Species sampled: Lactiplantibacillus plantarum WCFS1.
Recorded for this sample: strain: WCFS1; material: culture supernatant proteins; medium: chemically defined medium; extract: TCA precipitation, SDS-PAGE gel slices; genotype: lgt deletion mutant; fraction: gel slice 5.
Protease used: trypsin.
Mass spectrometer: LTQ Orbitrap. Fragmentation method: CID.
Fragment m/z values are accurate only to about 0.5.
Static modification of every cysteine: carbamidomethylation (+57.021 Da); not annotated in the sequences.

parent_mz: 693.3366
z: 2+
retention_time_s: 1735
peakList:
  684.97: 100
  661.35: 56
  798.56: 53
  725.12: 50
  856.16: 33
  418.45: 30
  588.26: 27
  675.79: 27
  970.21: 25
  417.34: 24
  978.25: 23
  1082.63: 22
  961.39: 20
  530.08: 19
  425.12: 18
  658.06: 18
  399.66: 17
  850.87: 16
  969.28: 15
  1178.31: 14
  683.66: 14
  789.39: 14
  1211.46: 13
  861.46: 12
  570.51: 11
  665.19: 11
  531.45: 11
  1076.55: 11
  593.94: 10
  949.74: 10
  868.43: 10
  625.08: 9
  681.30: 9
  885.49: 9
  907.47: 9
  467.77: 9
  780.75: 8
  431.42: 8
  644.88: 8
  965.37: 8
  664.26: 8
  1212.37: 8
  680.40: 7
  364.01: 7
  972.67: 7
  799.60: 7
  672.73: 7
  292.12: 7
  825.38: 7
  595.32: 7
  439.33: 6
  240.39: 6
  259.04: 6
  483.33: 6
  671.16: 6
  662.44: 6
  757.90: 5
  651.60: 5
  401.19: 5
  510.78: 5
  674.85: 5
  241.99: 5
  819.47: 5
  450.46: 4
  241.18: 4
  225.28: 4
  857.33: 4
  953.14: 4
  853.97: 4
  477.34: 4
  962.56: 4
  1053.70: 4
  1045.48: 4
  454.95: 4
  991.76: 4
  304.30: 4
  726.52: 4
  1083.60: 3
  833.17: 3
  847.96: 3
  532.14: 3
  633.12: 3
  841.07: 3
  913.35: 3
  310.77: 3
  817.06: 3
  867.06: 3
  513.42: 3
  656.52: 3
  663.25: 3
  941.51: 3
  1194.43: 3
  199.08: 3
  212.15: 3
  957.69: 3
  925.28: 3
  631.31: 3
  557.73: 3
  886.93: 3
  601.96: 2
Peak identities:
212.15 a3
399.66 y6(2+)
417.34 y3
425.12 b5
530.08 y4
588.26 b6
661.35 y5
662.44 y5+i
725.12 b7
798.56 y6
799.60 y6+i
856.16 b8
857.33 b8+i
961.39 y7
962.56 y7+i
969.28 b9
1082.63 b10
1083.60 b10+i
1194.43 b11-17
1211.46 b11
1212.37 b11+i
Proposed sequence: (pyro)-QAGANYHMILER
Match confidence: almost certain
PTMs: cyclisation to pyroglutamate on the N-terminus; Precursor error: +2.1 ppm; Explained intensity: 38%; Protein: Foldase protein PrsA 2 (prsA2, Q88T16); Neutral mass: 1384.659 Da; Order not shown by the fragments: Q1-N5